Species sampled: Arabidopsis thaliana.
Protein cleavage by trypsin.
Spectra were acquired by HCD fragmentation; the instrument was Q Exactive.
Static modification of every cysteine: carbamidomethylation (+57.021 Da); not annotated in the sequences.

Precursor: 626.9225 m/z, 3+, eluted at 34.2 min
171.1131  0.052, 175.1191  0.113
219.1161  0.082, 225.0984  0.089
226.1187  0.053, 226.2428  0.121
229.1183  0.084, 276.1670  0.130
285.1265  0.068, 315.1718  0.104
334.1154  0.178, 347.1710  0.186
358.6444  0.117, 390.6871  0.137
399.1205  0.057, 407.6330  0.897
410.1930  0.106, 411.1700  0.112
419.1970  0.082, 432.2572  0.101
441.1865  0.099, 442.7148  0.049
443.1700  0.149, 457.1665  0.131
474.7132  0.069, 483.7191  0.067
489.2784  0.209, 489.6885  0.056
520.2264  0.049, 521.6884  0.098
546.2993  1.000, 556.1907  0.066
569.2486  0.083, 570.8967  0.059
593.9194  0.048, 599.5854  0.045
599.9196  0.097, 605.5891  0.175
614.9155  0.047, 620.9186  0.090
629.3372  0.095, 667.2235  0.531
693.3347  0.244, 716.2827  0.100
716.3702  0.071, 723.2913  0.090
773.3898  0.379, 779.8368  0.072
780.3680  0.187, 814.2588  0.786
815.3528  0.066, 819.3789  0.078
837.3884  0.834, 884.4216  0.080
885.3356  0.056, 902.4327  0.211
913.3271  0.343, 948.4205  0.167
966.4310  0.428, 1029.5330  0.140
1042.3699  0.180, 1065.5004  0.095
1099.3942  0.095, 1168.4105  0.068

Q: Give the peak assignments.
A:
y1	175.1191
y2	276.1670
y4	432.2572
y5	489.2784
y6	546.2993
y7	693.3347
y7^2	347.1710
y8	780.3680
y8^2	390.6871
y9	837.3884
y9^2	419.1970
y10	966.4310
y10^2	483.7191
y11	1065.5004
b2	225.0984
b5	667.2235
b5^2	334.1154
b6	814.2588
b6^2	407.6330
b7	913.3271
b7^2	457.1665
b8	1042.3699
b8^2	521.6884
b9	1099.3942
y7-CH4SO	629.3372
y7-CH4SO^2	315.1718
y8-CH4SO	716.3702
y9-CH4SO	773.3898
y9-H2O	819.3789
y9-H2O^2	410.1930
y10-CH4SO	902.4327
y10-H2O	948.4205
y10-H2O^2	474.7132
b4-H3PO4	441.1865
b5-H3PO4	569.2486
b5-H3PO4^2	285.1265
b6-H3PO4	716.2827
b6-H3PO4^2	358.6444
b6-NH3^2	399.1205
b7-H3PO4	815.3528
b10-H2O	1168.4105
a7	885.3356
p-CH4SO^3	605.5891
p-H2O^3	620.9186
internal-VE	229.1183

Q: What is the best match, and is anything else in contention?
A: HSS[Phospho]FQM[Oxidation]VEGSM[Oxidation]GGGVTR
Certainty: strong
Alternative assignments: HS[Phospho]SFQM[Oxidation]VEGSM[Oxidation]GGGVTR [very weak]
Positional isomers that this scan does not fully resolve.